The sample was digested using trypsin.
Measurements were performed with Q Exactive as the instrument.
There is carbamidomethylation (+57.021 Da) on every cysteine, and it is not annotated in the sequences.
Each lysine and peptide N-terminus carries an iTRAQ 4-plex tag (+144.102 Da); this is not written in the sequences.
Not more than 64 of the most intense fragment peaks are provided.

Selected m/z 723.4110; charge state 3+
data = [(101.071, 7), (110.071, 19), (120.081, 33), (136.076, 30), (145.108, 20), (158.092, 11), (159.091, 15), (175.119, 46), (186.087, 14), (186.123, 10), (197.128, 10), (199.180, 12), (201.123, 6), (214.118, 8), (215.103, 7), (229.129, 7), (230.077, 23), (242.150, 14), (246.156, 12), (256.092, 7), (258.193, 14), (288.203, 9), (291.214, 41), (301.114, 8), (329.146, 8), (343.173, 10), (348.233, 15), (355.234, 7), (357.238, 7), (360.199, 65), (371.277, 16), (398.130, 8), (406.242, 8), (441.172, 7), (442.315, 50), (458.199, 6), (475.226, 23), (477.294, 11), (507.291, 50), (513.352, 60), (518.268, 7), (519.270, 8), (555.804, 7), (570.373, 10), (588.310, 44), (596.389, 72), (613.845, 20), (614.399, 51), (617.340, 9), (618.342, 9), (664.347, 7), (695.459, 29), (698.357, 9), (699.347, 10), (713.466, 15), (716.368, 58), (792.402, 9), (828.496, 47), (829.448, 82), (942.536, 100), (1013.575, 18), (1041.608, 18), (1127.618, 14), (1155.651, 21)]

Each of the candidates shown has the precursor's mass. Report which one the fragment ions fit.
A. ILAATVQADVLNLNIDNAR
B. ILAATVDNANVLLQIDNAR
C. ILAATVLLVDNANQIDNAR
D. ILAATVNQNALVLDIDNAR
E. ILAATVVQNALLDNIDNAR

B, sequence ILAATVDNANVLLQIDNAR.

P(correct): 99%
Interpreted peaks: 101.071 Q immonium | 145.108 intact tag | 158.092 y1-NH3 | 175.119 y1 | 186.087 NA internal | 186.123 NV-CO internal | 201.123 TV internal | 214.118 NV internal | 215.103 VD internal | 229.129 y2-NH3 | 230.077 DN internal | 242.150 LQ internal | 246.156 y2 | 258.193 b1 | 301.114 DNA internal | 329.146 VDN internal | 343.173 y3-NH3 | 355.234 LLQ internal | 360.199 y3 | 371.277 b2 | 442.315 b3 | 458.199 y4-NH3 | 475.226 y4 | 513.352 b4 | 588.310 y5 | 596.389 b5-H2O | 613.845 y11++ | 614.399 b5 | 695.459 b6-H2O | 698.357 y6-H2O | 699.347 y6-NH3 | 713.466 b6 | 716.368 y6 | 828.496 b7 | 829.448 y7 | 942.536 b8 | 1013.575 b9 | 1041.608 y9 | 1127.618 b10 | 1155.651 y10